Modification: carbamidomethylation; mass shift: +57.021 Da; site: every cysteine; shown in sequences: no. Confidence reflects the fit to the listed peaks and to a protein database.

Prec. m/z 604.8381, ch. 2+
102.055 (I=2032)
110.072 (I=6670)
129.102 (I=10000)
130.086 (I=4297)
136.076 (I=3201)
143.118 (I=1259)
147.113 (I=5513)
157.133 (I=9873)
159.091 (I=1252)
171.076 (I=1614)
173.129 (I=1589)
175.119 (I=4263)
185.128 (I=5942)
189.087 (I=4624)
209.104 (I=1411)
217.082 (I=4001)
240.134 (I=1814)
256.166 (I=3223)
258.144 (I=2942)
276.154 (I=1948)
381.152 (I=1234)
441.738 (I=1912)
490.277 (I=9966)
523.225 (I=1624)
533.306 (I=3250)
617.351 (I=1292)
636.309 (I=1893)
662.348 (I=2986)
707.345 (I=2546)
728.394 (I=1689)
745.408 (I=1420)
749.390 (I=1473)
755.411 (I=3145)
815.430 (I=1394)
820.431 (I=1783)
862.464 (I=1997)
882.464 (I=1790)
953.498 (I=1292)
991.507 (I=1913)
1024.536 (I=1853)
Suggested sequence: AIAAHQDLLEK (high, 99%)
Formula: C53H89N15O17
Theoretical neutral mass: 1207.6561 Da
Intensity explained: 57%
Backbone bonds with an ion: 9 of 10
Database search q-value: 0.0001
Organism: Neurospora crassa
Explained peaks: 102.055 [imm E], 110.072 [imm H], 129.102 [y1-H2O], 130.086 [y1-NH3], 147.113 [y1], 157.133 [a2], 185.128 [b2], 209.104 [int AH], 256.166 [b3], 258.144 [y2-H2O], 276.154 [y2], 381.152 [int HQD], 441.738 [y7(2+)], 617.351 [y5], 707.345 [b7], 728.394 [y6-NH3], 745.408 [y6], 820.431 [b8], 882.464 [y7], 953.498 [y8], 1024.536 [y9]

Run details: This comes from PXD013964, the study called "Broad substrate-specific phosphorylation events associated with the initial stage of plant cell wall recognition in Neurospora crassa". Source species: Neurospora crassa. The sample: strain: FGSC 2489; genotype: wild type; medium: Vogel's salts, pre-grown on 2% sucrose; treatment: glucomannodextrins; dose: 2 mM; time: 2 minute. Proteins were proteolysed with trypsin. Instrument for these spectra: Q Exactive.